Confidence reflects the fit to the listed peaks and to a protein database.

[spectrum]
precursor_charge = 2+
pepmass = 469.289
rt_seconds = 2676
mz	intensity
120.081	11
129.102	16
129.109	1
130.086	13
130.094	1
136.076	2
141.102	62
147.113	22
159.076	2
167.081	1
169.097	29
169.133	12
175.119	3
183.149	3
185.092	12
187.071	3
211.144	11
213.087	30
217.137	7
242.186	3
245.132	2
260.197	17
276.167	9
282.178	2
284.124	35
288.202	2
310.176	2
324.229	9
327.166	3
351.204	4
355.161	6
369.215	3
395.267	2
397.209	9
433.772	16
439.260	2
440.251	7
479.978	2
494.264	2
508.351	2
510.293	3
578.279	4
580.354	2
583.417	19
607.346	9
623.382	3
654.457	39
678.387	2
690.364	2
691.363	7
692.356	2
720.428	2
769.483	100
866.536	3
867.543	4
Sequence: APDALPLLK
ID confidence: 99%
Modified residues: none | Formula: C44H76N10O12 | Calculated monoisotopic mass: 936.5644 Da | Bonds covered: 6 of 8 | Source protein: ADP-ribosylation factor-like protein 11 (ARL11, Q969Q4) | Species: Homo sapiens
Peak identities: 769.483 y7, 141.102 a2, 654.457 y6, 284.124 b3, 213.087 int PD, 169.097 b2, 147.113 y1, 583.417 y5, 260.197 y2, 433.772 y8^2, 129.102 y1-H2O, 130.086 y1-NH3, 185.092 int PD-CO, 211.144 int LP, 324.229 int LPL, 607.346 int PDALPL, 397.209 int PDAL, 355.161 b4, 867.543 y8 13C, 866.536 y8, 327.166 a4, 183.149 int LP-CO, 242.186 y2-H2O, 187.071 int DA, 678.387 b7, 159.076 int DA-CO, 494.264 int PDALP, 395.267 int ALPL

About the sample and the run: The sample was prepared from Homo sapiens. Peptides were fragmented with HCD.